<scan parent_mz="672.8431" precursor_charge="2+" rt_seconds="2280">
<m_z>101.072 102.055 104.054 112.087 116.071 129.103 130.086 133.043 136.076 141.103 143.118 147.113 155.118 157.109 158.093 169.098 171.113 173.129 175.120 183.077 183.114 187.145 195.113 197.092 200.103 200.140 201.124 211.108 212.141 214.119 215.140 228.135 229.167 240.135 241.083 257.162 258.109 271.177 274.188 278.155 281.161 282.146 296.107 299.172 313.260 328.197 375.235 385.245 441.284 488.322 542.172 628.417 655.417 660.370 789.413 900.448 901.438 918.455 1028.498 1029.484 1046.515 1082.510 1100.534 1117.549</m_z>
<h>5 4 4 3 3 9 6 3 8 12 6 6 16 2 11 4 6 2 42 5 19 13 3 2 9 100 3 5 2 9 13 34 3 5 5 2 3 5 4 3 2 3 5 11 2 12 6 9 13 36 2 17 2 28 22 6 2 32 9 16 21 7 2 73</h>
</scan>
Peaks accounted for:
m/z 175.120: y1
m/z 274.188: y2
m/z 375.235: y3
m/z 488.322: y4
m/z 660.370: y6
m/z 789.413: y7
m/z 918.455: y8
m/z 1046.515: y9
m/z 1117.549: y10
m/z 228.135: b2
m/z 299.172: b3
m/z 157.109: y1-H2O
m/z 158.093: y1-NH3
m/z 257.162: y2-NH3
m/z 900.448: y8-H2O
m/z 1028.498: y9-H2O
m/z 1029.484: y9-NH3
m/z 1100.534: y10-NH3
m/z 211.108: b2-NH3
m/z 281.161: b3-H2O
m/z 282.146: b3-NH3
m/z 200.140: a2
m/z 271.177: a3
m/z 173.129: internal-TV-CO
m/z 183.114: internal-TV-H2O
m/z 187.145: internal-LT-CO
m/z 200.103: internal-AQ
m/z 201.124: internal-TV
m/z 215.140: internal-LT
m/z 258.109: internal-QE
m/z 101.072: imm Q
m/z 102.055: imm E
m/z 112.087: imm R-NH3
Ranking:
1. NIAQEEGDLTVR (99%)
Formula: C55H93N17O22 | Precursor mass error: +2.6 ppm | Share of listed intensity explained: 74% | Bonds covered: 9 of 11 | Protein match: Methyl-accepting chemotaxis protein (HMPREF9195_00648, A0AA87THF8) | Protein positions: 324-335

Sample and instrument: Sample conditions: material: cell pellet. enzyme=trypsin. Instrument = Q Exactive.